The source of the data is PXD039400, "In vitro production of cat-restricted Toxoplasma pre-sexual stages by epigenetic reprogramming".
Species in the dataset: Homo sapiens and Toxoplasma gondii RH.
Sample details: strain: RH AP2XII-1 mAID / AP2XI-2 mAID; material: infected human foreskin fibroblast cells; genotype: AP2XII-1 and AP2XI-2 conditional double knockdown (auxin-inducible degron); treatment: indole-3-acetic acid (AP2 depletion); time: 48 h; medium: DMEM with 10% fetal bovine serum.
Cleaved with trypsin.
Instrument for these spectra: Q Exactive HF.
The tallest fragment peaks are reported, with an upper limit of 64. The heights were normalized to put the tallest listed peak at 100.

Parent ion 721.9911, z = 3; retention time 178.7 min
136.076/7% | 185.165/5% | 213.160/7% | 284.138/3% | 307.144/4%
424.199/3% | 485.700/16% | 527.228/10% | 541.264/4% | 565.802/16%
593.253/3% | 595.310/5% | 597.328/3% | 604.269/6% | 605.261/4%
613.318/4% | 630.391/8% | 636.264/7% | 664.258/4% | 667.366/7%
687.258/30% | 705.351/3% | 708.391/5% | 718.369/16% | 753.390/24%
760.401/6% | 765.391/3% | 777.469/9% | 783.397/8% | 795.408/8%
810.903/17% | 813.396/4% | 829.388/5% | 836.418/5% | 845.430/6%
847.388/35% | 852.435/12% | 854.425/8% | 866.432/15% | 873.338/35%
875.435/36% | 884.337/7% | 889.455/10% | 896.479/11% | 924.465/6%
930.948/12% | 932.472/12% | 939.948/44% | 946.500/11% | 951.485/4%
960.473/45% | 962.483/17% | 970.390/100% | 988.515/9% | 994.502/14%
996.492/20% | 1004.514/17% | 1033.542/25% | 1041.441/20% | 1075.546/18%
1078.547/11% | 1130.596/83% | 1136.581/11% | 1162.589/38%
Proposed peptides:
* DKDVM[Oxidation]LEIYAPWC[Carbamidomethyl]GYC[Carbamidomethyl]K (0.99)
Mods: oxidation on M5, carbamidomethylation on C13 and carbamidomethylation on C16 | Bonds covered: 9 of 16 | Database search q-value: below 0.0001 | Protein: Protein disulfide-isomerase (BN1205_009420, A0A0F7UU04) | Residues: 368-384 | Order not shown by the fragments: D1-M5, L6-E7, G14-Y15, C16-K17
Peak labels: 136.076 = Imm-Y | 307.144 = y2 | 424.199 = b7++ | 485.700 = y7++ | 527.228 = y4 | 541.264 = b5-CH4SO | 605.261 = b5 | 664.258 = PWC[Carbamidomethyl]GY internal | 687.258 = y5 | 829.388 = b7-H2O | 847.388 = b7 | 873.338 = y6 | 896.479 = b8-CH4SO | 932.472 = a8 | 960.473 = b8 | 970.390 = y7 | 1041.441 = y8